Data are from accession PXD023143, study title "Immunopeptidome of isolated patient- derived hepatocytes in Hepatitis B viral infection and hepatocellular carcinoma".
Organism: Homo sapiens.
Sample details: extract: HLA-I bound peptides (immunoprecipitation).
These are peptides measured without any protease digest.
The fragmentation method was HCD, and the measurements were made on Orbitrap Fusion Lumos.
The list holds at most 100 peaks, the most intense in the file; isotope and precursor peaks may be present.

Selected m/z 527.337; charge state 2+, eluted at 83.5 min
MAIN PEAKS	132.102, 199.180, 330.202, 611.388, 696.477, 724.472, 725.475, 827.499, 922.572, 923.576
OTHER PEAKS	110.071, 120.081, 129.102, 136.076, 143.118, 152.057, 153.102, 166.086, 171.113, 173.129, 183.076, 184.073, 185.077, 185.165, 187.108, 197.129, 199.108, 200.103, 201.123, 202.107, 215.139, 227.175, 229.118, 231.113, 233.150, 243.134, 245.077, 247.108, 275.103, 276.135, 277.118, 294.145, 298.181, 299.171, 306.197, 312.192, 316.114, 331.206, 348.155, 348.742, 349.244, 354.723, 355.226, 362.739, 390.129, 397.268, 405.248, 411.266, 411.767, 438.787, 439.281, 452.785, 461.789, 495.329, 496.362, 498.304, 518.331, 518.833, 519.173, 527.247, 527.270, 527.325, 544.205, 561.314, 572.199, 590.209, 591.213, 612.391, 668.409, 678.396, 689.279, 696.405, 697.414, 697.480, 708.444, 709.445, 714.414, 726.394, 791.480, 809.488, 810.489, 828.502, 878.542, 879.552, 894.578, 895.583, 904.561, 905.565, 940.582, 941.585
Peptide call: ILLRDLPTL
Reliability: 99%
Close rivals: -
Elemental formula: C49H88N12O13 | Calculated monoisotopic mass: 1052.6594 Da | Bonds covered: 8 of 8 | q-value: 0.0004 | Source protein: Membrane protein FAM174B (FAM174B, Q3ZCQ3) | Residues: 83-91 | Stretches of unproven order: none
Interpreted peaks: 132.102 -> y1 +L, 233.150 -> y2 +T, 330.202 -> y3 +P, 714.414 -> y6 +RDL, 827.499 -> y7 +L, 940.582 -> y8 +L, 227.175 -> b2 +IL, 496.362 -> b4 +LR, 611.388 -> b5 +D, 306.197 -> b5++, 724.472 -> b6 +L, 362.739 -> b6++, 411.266 -> b7++ +P, 922.572 -> b8 +T, 461.789 -> b8++, 215.139 -> y2-H2O, 312.192 -> y3-H2O, 696.405 -> y6-H2O, 809.488 -> y7-H2O, 405.248 -> y7-H2O++, 904.561 -> b8-H2O, 452.785 -> b8-H2O++, 199.180 -> a2, 696.477 -> a6, 894.578 -> a8, 518.331 -> p-H2O++, 171.113 -> internal PT-CO, 199.108 -> internal PT, 201.123 -> internal DL-CO, 229.118 -> internal DL, 498.304 -> internal LLRD, 331.206 -> y3 13C, 411.767 -> b7++ 13C, 518.833 -> p-H2O++ 13C, 612.391 -> b5 13C, 697.414 -> y6-H2O 13C, 697.480 -> a6 13C, 725.475 -> b6 13C, 810.489 -> y7-H2O 13C, 828.502 -> y7 13C, 895.583 -> a8 13C, 905.565 -> b8-H2O 13C, 923.576 -> b8 13C, 941.585 -> y8 13C